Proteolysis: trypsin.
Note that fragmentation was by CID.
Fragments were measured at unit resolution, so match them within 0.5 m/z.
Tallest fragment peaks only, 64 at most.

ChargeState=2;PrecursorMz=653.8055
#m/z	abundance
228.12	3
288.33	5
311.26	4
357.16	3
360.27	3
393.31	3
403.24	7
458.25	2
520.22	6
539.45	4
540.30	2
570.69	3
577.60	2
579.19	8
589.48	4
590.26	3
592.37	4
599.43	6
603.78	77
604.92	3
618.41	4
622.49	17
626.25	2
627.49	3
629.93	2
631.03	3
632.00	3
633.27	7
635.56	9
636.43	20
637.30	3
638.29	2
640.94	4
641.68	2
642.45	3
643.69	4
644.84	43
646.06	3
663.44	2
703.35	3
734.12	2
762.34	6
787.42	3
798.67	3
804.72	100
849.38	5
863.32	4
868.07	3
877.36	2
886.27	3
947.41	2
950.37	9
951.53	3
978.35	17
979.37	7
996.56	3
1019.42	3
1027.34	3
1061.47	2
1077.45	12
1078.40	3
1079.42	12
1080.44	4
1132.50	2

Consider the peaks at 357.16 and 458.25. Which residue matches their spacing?
It works out to 101.09, which fits threonine (T) (residue mass 101.05).

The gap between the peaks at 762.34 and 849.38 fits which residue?
Spacing 87.04 -> serine (S), residue mass 87.03.

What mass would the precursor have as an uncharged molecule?
It is 1305.596 Da, since (m/z − 1.00728) × 2 gives that value.

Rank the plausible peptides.
#1 NIETSELC[+57.0215]GGAR (prob. 0.99)

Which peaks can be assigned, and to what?
b3 357.16
y4 360.27
b4 458.25
y5 520.22
y6 633.27
precursor-H2O^2+ 644.84
y7 762.34
b7 787.42
y8 849.38
b8 947.41
y9 950.37
y9 isotope 951.53
y10 1079.42
y10 isotope 1080.44
b11 1132.50

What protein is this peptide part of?
dynamin GTPase (CGI_10003697, K1QY12), residues 354 to 365.

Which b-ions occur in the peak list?
b3, b4, b7, b8 and b11.

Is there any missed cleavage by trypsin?
The peptide contains none.